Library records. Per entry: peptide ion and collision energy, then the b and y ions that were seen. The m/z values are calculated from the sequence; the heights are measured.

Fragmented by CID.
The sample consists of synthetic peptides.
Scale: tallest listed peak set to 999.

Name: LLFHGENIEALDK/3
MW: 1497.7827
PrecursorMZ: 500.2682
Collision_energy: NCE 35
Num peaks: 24
227.1754 85 b_2
262.1397 49 y_2
288.1554 24 y_5^2
344.6974 37 y_6^2
349.1870 24 b_6^2
375.2238 73 y_3
401.7189 24 y_7^2
406.2085 110 b_7^2
446.2609 317 y_4
462.7505 134 b_8^2
466.2402 12 y_8^2
494.7509 317 y_9^2
527.2719 134 b_9^2
562.7904 61 b_10^2
575.3035 500 y_5
619.3324 73 b_11^2
636.8146 999 y_11^2
676.8459 73 b_12^2
688.3876 110 y_6
693.3566 171 y_12^2
697.3668 37 b_6
802.4305 24 y_7
811.4097 171 b_7
924.4938 49 b_8

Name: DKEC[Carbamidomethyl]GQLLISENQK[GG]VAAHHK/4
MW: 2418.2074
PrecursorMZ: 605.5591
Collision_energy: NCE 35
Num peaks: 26
244.1292 10 b_2
359.6449 20 b_6^2
416.1869 60 b_7^2
454.9006 40 y_11^3
472.7289 160 b_8^2
492.5953 120 y_12^3
516.7885 10 y_8^2
529.2710 40 b_9^2
530.2900 90 y_13^3
533.2025 10 b_4
563.3049 20 y_5
567.9847 50 y_14^3
572.7870 30 b_10^2
573.8100 40 y_9^2
586.6211 20 b_14^3
629.6780 20 y_16^3
638.3312 50 y_10^2
681.8473 599 y_11^2
718.2825 50 b_6
726.0358 20 y_18^3
738.3893 999 y_12^2
758.3590 20 b_13^2
794.9313 130 y_13^2
831.3665 110 b_7
851.4734 50 y_14^2
944.4506 60 b_8

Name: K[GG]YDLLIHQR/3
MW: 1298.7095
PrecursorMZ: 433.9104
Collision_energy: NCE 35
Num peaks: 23
175.1190 40 y_1
203.6079 10 b_2^2
220.6219 270 y_3^2
261.1214 30 b_3^2
277.1639 230 y_4^2
303.1775 190 y_2
333.7059 90 y_5^2
374.2054 20 b_5^2
390.2480 999 y_6^2
406.2085 80 b_2
440.2365 480 y_3
447.7614 380 y_7^2
499.2769 90 b_7^2
521.2354 190 b_3
529.2931 240 y_8^2
553.3205 330 y_4
563.3062 30 b_8^2
634.3195 170 b_4
666.4045 50 y_5
747.4036 250 b_5
779.4886 20 y_6
860.4876 60 b_6
894.5156 10 y_7

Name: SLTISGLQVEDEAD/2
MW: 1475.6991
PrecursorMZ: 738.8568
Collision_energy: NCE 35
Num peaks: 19
302.1711 40 b_3
334.1245 20 y_3
415.2551 100 b_4
449.1514 100 y_4
502.2871 50 b_5
559.3086 20 b_6
578.1940 220 y_5
672.3926 999 b_7
677.2625 390 y_6
800.4512 210 b_8
805.3210 340 y_7
899.5197 230 b_9
918.4051 40 y_8
975.4266 110 y_9
1028.5623 190 b_10
1062.4586 430 y_10
1143.5892 40 b_11
1175.5426 40 y_11
1272.6318 80 b_12

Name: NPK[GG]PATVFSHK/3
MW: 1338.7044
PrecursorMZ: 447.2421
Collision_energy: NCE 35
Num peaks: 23
147.1128 23 y_1
212.1030 68 b_2
259.6397 159 y_4^2
284.1717 45 y_2
309.1739 341 y_5^2
311.6690 68 b_5^2
359.6978 91 y_6^2
362.1928 68 b_6^2
371.2037 227 y_3
395.2163 68 y_7^2
411.7271 136 b_7^2
454.2408 68 b_3
485.2613 23 b_8^2
518.2722 999 y_4
564.8116 522 y_9^2
597.3067 114 b_10^2
613.3380 908 y_10^2
617.3406 227 y_5
622.3307 91 b_5
718.3882 91 y_6
723.3784 114 b_6
822.4468 45 b_7
886.4781 23 y_8

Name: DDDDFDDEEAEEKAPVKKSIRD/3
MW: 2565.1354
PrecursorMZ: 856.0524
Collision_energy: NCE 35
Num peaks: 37
309.6821 10 y_5^2
346.0881 60 b_3
373.7296 20 y_6^2
403.2299 10 y_3
461.1151 100 b_4
471.7902 130 y_8^2
490.2620 90 y_4
507.3087 90 y_9^2
571.3562 70 y_10^2
608.1835 80 b_5
618.3569 100 y_5
635.8775 100 y_11^2
700.3988 70 y_12^2
723.2104 150 b_6
735.9174 220 y_13^2
746.4519 80 y_6
777.2736 70 b_13^2
800.4387 170 y_14^2
812.7921 80 b_14^2
838.2374 210 b_7
845.5203 10 y_7
864.9600 130 y_15^2
922.4734 420 y_16^2
942.5731 170 y_8
967.2800 30 b_8
979.9869 999 y_17^2
1013.6102 80 y_9
1038.9476 40 b_18^2
1053.5211 739 y_18^2
1096.3225 30 b_9
1111.0345 390 y_19^2
1141.7052 30 y_10
1167.3596 30 b_10
1168.5481 270 y_20^2
1270.7478 10 y_11
1296.4022 50 b_11
1624.5769 30 b_14

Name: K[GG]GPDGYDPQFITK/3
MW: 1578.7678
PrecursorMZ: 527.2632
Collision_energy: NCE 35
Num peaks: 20
248.1605 50 y_2
361.2445 30 y_3
366.6692 90 b_6^2
367.2158 969 y_6^2
424.7292 999 y_7^2
472.7090 20 b_8^2
506.2609 20 y_8^2
508.3130 90 y_4
512.2463 50 b_4
536.7383 20 b_9^2
569.2678 30 b_5
610.2725 40 b_10^2
636.3715 20 y_5
640.8115 10 y_11^2
666.8146 90 b_11^2
717.3384 90 b_12^2
732.3311 130 b_6
733.4243 519 y_6
847.3581 250 b_7
848.4512 190 y_7

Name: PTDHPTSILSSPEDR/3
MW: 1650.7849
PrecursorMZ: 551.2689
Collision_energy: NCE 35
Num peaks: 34
175.1190 40 y_1
258.6243 170 y_4^2
290.1459 50 y_2
302.1403 110 y_5^2
314.1347 20 b_3
325.1506 70 b_6^2
345.6563 70 y_6^2
368.6667 40 b_7^2
402.1983 110 y_7^2
419.1885 50 y_3
425.2087 190 b_8^2
451.1936 90 b_4
458.7404 50 y_8^2
481.7507 500 b_9^2
502.2564 30 y_9^2
516.2413 999 y_4
525.2667 270 b_10^2
568.7828 130 b_11^2
601.3066 80 y_11^2
603.2733 380 y_5
617.3091 20 b_12^2
649.2940 40 b_6
681.8304 60 b_13^2
690.3053 899 y_6
727.3495 60 y_13^2
736.3260 50 b_7
739.3439 70 b_14^2
777.8734 20 y_14^2
803.3893 160 y_7
849.4101 320 b_8
962.4942 150 b_9
1003.5055 30 y_9
1049.5262 30 b_10
1136.5582 20 b_11